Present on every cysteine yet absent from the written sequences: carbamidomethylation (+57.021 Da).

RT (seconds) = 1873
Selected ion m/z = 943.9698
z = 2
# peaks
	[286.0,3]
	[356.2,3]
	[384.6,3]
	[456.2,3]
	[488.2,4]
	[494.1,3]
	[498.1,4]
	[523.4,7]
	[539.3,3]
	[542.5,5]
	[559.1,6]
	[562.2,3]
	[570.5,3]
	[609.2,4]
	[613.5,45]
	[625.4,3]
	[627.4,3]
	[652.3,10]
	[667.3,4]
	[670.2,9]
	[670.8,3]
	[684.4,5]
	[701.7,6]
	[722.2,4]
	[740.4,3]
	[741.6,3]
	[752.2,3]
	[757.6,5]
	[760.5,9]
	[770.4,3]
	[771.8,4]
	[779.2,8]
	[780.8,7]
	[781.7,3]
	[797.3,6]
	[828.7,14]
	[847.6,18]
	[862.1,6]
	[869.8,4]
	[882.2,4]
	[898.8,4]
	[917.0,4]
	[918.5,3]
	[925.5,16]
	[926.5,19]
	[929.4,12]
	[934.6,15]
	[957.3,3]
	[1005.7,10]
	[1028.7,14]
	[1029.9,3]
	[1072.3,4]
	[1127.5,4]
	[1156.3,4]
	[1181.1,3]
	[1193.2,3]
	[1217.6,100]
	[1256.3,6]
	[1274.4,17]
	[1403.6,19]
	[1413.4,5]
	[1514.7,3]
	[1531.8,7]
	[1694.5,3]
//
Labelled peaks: 613.5: y6; 760.5: y7; 847.6: y8; 934.6: y9; 1005.7: y10; 1217.6: y12; 1403.6: y14; 1531.8: y15; 356.2: b3; 670.2: b6; 1127.5: b11; 1274.4: b12; 523.4: b5-H2O; 652.3: b6-H2O; 925.5: a9
Best match: ELIQGEPDASSFPNGGLR [90%]
Elemental formula: C81H127N23O29; Theoretical neutral mass: 1885.9170 Da; Mass error: +4.3 ppm; Matched intensity: 54%

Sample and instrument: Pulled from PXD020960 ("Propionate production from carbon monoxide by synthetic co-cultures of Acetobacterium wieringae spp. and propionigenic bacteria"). Species listed for the study: Acetobacterium wieringae and Anaerotignum neopropionicum DSM 3847. The proteins underwent trypsin digestion. The spectra come from LTQ Orbitrap, and fragmentation was by CID. Low-resolution MS/MS; allow 0.5 m/z on fragment masses.